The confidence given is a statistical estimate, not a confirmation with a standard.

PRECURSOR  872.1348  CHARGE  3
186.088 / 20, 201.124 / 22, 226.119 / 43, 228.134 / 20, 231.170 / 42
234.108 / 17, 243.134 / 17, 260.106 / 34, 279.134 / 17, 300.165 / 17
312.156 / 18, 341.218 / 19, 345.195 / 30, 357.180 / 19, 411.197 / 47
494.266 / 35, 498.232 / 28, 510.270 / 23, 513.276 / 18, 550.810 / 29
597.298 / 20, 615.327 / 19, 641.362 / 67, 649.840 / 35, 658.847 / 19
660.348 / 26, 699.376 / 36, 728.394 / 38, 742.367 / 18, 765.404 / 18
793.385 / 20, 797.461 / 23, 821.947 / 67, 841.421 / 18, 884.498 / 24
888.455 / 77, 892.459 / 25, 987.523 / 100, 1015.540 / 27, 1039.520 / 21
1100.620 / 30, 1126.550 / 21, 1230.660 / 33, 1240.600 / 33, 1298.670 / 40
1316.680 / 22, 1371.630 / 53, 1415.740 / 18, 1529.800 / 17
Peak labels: y2 +VL = 231.170, y6 = 641.362, y7 +S = 728.394, b4 = 513.276, b5 +F = 660.348, b7 +LD = 888.455, b8 +V = 987.523, b8++ = 494.266, b9 +L = 1100.620, b9++ = 550.810, b10++ +E = 615.327, b11 +S = 1316.680, b11++ = 658.847, b12 +V = 1415.740, b13 +N = 1529.800, b13++ = 765.404, b14++ +L = 821.947, y3-H2O = 341.218, y8-H2O = 841.421, b11-H2O = 1298.670, b11-H2O++ = 649.840, b12-H2O++ = 699.376, internal-QG = 186.088, internal-PQ = 226.119, internal-NL = 228.134, internal-EL = 243.134, internal-NEL = 357.180, internal-PQGQ = 411.197, internal-PQGQV = 510.270
Matches:
1) RNELFLDVLESVNLLMSPQGQVL 0.99
PTMs: none
Formula: C116H192N30O36S
Monoisotopic mass: 2613.3836 Da
Intensity explained: 66%
Bond coverage: 13 of 22
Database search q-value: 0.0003
Protein: AP-2 complex subunit mu (Ap2m1, P84091)
Organism: Mus musculus
Peptide ends: one end was not made by the enzyme

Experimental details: The material is from Mus musculus. Proteolytic enzyme: trypsin. Spectra were acquired on Q Exactive.